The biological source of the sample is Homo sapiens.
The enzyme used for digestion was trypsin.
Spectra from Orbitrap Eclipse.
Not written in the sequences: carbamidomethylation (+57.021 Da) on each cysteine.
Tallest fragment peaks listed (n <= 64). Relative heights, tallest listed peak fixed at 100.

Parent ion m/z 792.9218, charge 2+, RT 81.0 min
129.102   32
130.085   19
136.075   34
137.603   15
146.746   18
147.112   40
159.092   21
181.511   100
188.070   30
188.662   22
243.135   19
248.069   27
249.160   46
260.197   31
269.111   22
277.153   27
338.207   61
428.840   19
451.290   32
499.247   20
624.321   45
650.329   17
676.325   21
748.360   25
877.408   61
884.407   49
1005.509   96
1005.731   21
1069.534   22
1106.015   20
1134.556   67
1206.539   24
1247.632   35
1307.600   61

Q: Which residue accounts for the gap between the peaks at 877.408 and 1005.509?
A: Peak-to-peak difference 128.101; matches lysine (K), residue mass 128.095.

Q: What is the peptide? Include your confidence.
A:
1) [-17.0265]-QIILEKEETEELK, high

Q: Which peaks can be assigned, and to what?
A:
y_1: 147.112
y_2: 260.197
y_7: 877.408
y_8: 1005.509
y_9: 1134.556
y_10: 1247.632
y_10++: 624.321
b_3: 338.207
b_4: 451.290
y_1-H2O: 129.102
y_1-NH3: 130.085
int LE: 243.135

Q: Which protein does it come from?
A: X-ray repair cross-complementing protein 6 (XRCC6, P12956), residues 326 to 338.